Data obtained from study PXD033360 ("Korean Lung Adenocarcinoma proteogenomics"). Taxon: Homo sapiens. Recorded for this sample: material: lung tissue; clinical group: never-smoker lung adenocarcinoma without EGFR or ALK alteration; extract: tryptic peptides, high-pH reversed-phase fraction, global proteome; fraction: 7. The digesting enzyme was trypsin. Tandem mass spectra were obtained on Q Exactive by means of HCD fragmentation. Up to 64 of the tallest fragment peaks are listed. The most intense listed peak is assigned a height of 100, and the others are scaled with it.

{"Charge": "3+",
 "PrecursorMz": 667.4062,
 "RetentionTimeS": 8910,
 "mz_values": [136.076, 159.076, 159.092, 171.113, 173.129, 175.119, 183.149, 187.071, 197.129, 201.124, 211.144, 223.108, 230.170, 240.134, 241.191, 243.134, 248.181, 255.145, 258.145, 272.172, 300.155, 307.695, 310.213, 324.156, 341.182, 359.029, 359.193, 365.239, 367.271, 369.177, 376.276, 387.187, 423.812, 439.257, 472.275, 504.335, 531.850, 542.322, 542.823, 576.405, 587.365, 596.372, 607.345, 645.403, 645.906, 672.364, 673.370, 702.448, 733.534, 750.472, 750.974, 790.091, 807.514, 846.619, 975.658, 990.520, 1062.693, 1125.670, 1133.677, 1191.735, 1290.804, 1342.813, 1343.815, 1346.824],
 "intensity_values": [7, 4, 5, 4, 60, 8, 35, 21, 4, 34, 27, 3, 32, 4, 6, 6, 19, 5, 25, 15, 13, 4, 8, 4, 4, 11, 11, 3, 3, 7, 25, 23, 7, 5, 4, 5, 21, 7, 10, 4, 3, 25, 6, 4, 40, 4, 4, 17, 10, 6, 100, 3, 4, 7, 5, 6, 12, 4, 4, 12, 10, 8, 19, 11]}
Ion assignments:
m/z 376.276: y1 +K(tmt)
m/z 733.534: y2 +K(tmt)
m/z 367.271: y2^2+
m/z 846.619: y3 +I
m/z 423.812: y3^2+
m/z 975.658: y4 +E
m/z 1062.693: y5 +S
m/z 531.850: y5^2+
m/z 1191.735: y6 +E
m/z 596.372: y6^2+
m/z 1290.804: y7 +V
m/z 645.906: y7^2+
m/z 702.448: y8^2+ +I
m/z 750.974: y9^2+ +P
m/z 807.514: y10^2+ +I
m/z 201.124: b2 +SL
m/z 258.145: b3 +G
m/z 387.187: b4 +E
m/z 587.365: y6-18^2+
m/z 240.134: b3-18
m/z 369.177: b4-18
m/z 173.129: a2
m/z 359.193: a4
m/z 159.076: internal GE-28
m/z 171.113: internal LG
m/z 183.149: internal IP-28
m/z 187.071: internal GE
m/z 211.144: internal IP
m/z 243.134: internal EI
m/z 300.155: internal LGE
m/z 310.213: internal PIV
m/z 439.257: internal PIVE
m/z 230.170: whole tag
What it could be:
* SLGEIPIVESEIK(tmt)K(tmt) [99%]
Molecular formula: C85[13C]8H160N18[15N]2O27
Monoisotopic mass: 1999.1971 Da
Backbone bonds with an ion: 12 of 13
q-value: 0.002
Source protein: Coatomer subunit beta (COPB1, P53618)
Location: 482-495
Organism: Homo sapiens
Order not fixed by the main ion series: S1-L2